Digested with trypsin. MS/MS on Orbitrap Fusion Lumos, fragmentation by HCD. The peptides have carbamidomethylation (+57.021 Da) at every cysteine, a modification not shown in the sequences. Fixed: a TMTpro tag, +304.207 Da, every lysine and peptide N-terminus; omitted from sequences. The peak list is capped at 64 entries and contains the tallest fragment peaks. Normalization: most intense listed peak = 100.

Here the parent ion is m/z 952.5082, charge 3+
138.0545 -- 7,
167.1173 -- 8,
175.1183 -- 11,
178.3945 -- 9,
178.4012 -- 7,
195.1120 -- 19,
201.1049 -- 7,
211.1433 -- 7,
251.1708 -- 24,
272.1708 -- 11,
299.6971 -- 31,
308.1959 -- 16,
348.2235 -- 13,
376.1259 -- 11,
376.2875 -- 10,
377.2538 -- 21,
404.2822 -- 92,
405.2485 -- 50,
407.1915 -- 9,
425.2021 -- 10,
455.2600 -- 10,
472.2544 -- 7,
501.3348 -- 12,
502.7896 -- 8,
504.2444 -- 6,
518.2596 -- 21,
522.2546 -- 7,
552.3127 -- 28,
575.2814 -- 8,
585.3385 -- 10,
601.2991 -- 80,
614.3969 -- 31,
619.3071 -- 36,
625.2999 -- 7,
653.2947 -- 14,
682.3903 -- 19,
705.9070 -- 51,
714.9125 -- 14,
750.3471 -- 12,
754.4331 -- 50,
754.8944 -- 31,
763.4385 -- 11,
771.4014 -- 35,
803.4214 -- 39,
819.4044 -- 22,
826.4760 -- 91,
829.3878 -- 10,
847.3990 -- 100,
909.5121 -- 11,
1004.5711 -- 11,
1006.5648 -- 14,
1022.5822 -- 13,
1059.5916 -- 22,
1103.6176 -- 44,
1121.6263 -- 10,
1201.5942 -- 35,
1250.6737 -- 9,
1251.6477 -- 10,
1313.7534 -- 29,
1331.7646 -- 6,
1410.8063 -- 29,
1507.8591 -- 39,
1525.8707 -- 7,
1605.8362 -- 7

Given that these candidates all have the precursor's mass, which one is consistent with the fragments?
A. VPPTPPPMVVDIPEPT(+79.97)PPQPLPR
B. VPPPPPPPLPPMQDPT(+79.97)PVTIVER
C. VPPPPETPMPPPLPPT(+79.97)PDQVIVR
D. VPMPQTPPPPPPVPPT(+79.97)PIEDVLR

C, VPPPPETPMPPPLPPT(+79.97)PDQVIVR. Ion matches (b and y): 5 for A, 3 for B, 13 for C and 3 for D.

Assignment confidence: 99%
Marked peaks: internal-PP-CO at 167.1173; y_1 at 175.1183; internal-PP at 195.1120; internal-PL at 211.1433; internal-PPL at 308.1959; internal-PPT(+79.97) at 376.1259; a_1 at 376.2875; b_1 at 404.2822; internal-PPPL at 405.2485; internal-PPET at 425.2021; y_8-H3PO4++ at 455.2600; b_2 at 501.3348; y_8++ at 504.2444; internal-PPPPE at 518.2596; internal-PPPET at 522.2546; y_10-H3PO4++ at 552.3127; y_10++ at 601.2991; y_5 at 614.3969; internal-PPPPET at 619.3071; internal-PPETPM at 653.2947; y_13-H3PO4++ at 705.9070; y_14-H3PO4++ at 754.4331; y_13++ at 754.8944; y_14++ at 803.4214; y_7 at 826.4760; y_8-H3PO4 at 909.5121; b_7-H2O at 1004.5711; y_9-H3PO4 at 1006.5648; b_7 at 1022.5822; y_10-H3PO4 at 1103.6176; y_10 at 1201.5942; b_9 at 1250.6737; y_12-H3PO4 at 1313.7534; y_13-H3PO4 at 1410.8063; y_14-H3PO4 at 1507.8591; y_14 at 1605.8362